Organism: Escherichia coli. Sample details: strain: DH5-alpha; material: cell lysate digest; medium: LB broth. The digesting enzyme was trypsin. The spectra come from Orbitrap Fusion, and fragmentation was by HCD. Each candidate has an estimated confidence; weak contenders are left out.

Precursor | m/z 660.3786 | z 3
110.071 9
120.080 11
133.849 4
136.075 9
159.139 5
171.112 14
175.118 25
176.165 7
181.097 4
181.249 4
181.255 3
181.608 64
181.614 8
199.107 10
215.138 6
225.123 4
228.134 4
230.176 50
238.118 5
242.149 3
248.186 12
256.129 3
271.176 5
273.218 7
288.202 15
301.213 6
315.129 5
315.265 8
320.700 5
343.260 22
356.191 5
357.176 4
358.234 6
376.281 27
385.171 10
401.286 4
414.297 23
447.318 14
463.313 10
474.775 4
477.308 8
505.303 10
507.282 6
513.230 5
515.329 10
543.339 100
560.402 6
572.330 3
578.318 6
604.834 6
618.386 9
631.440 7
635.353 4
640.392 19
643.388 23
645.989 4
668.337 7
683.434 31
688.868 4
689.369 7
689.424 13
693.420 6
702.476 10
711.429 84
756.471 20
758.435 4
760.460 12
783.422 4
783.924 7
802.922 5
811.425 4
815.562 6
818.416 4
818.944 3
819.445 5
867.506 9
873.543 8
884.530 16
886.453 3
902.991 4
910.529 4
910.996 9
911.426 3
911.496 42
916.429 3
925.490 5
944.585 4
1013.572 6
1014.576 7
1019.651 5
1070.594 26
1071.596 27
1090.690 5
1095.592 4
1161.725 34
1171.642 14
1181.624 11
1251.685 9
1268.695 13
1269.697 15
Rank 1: [TMT6plex]-LAEPAPTGEQLQNILR (very high)
Modifications: a TMT 6/10/11-plex tag on the N-terminus
Monoisotopic mass: 1978.1050 Da
Precursor error: +4.5 ppm
Cleavages seen: 15 of 15
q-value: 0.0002
From protein: Putative NAD(P)H nitroreductase YdjA (ydjA, P0ACY2)
Residues: 16-31
Species: Escherichia coli
Order taken from the database: none
Interpreted peaks:
y1 +R	175.12
y2 +L	288.20
y3 +I	401.29
y4 +N	515.33
y5 +Q	643.39
y6 +L	756.47
y7 +Q	884.53
y8 +E	1013.57
y9 +G	1070.59
y10 +T	1171.64
y11 +P	1268.70
y14 2+ +EPA	783.42
y15 2+ +A	818.94
b1 +[TMT6plex]-L	343.26
b2 +A	414.30
b3 +E	543.34
b4 +P	640.39
b5 +A	711.43
b9	1095.59
y2-NH3	271.18
y7-NH3	867.51
y11-NH3	1251.69
b5-H2O	693.42
int. PTG-H2O	238.12
int. PTG	256.13
int. GEQ	315.13
int. LQN	356.19
int. PTGE	385.17
int. PTGEQ	513.23
y15 2+ isotope	819.45
y8 isotope	1014.58
y9 isotope	1071.60
y11 isotope	1269.70